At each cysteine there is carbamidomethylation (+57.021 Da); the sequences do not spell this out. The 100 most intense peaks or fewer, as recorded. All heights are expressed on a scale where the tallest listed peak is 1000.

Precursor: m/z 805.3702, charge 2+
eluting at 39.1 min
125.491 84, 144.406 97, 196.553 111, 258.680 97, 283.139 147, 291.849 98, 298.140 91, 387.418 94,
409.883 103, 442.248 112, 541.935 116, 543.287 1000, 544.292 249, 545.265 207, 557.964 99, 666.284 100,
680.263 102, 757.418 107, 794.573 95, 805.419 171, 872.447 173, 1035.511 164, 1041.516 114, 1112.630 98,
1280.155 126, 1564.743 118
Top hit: QSEETYDTIPGQNK
ID confidence: good, 90%
Other contenders: nothing close
Bond coverage: 4 of 13; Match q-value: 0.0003; Source protein: Karyopherin (importin) beta 3 (IPO5, A0A671UIE3)
Peak annotations: 283.139 int. PGQ, 543.287 y(5), 544.292 y(5) isotope, 757.418 y(7), 872.447 y(8), 1035.511 y(9)

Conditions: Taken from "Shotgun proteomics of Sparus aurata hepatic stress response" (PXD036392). The sample derives from Sparus aurata. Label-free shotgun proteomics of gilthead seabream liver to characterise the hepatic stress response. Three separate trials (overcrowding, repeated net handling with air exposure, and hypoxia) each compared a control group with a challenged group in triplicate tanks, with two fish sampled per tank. Sample details: material: liver; trial: hypoxia; time: 48 h. Proteolysis: trypsin. Measurements were performed with Q Exactive as the instrument.